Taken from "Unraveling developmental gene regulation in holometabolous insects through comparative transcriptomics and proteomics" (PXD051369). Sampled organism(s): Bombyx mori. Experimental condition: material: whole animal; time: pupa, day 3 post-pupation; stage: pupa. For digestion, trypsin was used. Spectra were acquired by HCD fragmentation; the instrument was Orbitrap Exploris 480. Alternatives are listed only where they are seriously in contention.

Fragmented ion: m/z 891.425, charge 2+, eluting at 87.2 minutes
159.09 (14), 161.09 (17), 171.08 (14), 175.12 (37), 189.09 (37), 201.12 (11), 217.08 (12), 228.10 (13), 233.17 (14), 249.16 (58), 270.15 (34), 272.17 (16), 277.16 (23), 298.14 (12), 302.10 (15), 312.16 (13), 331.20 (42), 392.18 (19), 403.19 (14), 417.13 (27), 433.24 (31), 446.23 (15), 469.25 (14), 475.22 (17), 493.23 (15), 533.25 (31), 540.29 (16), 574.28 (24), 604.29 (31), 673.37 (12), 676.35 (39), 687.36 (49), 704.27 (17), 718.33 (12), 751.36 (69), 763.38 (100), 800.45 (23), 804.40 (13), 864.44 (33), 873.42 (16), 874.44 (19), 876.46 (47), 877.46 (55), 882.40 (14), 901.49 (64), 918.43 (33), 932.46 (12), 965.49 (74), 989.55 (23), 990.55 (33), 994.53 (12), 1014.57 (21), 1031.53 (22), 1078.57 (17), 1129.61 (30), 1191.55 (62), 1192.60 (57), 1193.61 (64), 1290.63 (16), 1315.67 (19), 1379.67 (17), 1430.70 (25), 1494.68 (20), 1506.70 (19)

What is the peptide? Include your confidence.
1. TSVDGEDITIFAGGM[Oxidation]PR | 99%

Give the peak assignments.
175.12 is y1 +R; 272.17 is y2 +P; 533.25 is y5 +GGM[Oxidation]; 604.29 is y6 +A; 751.36 is y7 +F; 864.44 is y8 +I; 965.49 is y9 +T; 1078.57 is y10 +I; 1193.61 is y11 +D; 1379.67 is y13 +GE; 1494.68 is y14 +D; 189.09 is b2 +TS; 403.19 is b4 +VD; 704.27 is b7 +GED; 469.25 is y5-CH4SO; 540.29 is y6-CH4SO; 687.36 is y7-CH4SO; 901.49 is y9-CH4SO; 1014.57 is y10-CH4SO; 1129.61 is y11-CH4SO; 1315.67 is y13-CH4SO; 1430.70 is y14-CH4SO; 171.08 is b2-H2O; 270.15 is b3-H2O; 161.09 is a2; 302.10 is DGE internal; 417.13 is DGED internal; 433.24 is TIFA internal